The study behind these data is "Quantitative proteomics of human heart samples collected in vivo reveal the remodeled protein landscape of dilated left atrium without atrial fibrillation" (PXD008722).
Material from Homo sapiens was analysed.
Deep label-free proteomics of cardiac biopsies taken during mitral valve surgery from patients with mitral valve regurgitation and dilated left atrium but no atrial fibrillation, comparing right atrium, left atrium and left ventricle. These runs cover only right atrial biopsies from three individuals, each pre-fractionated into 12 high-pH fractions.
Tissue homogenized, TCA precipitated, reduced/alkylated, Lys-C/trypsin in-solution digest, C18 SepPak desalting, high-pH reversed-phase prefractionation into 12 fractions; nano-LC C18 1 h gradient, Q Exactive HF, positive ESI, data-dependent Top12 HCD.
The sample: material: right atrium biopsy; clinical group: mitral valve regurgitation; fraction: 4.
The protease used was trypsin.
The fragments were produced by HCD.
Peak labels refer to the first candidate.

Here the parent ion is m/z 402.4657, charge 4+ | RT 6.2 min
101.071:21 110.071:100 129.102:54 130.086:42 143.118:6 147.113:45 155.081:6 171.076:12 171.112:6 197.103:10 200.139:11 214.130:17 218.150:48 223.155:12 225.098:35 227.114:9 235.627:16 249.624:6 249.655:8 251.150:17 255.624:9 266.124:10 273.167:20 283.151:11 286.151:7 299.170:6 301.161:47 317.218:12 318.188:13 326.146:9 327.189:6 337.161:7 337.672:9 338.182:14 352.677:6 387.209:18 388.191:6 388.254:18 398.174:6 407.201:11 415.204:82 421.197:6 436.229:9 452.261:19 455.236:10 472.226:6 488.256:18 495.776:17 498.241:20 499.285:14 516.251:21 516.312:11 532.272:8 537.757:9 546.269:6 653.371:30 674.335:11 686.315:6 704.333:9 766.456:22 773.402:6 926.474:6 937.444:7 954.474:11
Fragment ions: 147.113 y1 +K, 218.150 y2 +A, 317.218 y3 +V, 388.254 y4 +A, 516.312 y5 +Q, 653.371 y6 +H, 327.189 y6++, 766.456 y7 +L, 452.261 y8++ +H, 495.776 y9++ +S, 436.229 y12+++ +NTT, 214.130 b2 +RG, 301.161 b3 +S, 415.204 b4 +N, 516.251 b5 +T, 704.333 b7 +TS, 421.197 b8++ +H, 954.474 b9 +L, 546.269 b10++ +H, 407.201 b11+++ +Q, 129.102 y1-H2O, 130.086 y1-NH3, 200.139 y2-H2O, 499.285 y5-NH3, 197.103 b2-NH3, 283.151 b3-H2O, 398.174 b4-NH3, 498.241 b5-H2O, 249.624 b5-H2O++, 686.315 b7-H2O, 937.444 b9-NH3, 537.757 b10-NH3++, 273.167 a3, 387.209 a4, 488.256 a5, 926.474 a9, 143.118 internal AV-CO, 171.112 internal AV, 223.155 internal HL-CO, 225.098 internal SH, 251.150 internal HL, 266.124 internal HQ, 299.170 internal QAV, 326.146 internal TSH, 337.161 internal HQA, 338.182 internal SHL, 101.071 imm. Q, 110.071 imm. H
What it could be: {"RGSNTTSHLHQAVAK": "99%"}
PTMs: none; Molecular formula: C66H111N25O22; Calculated mass: 1605.8336 Da; Bond coverage: 13 of 14; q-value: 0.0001; Protein match: Cytochrome b-c1 complex subunit 2, mitochondrial (UQCRC2, P22695); Location: 301-315; Protein's organism: Homo sapiens; Order not shown by the fragments: R1-G2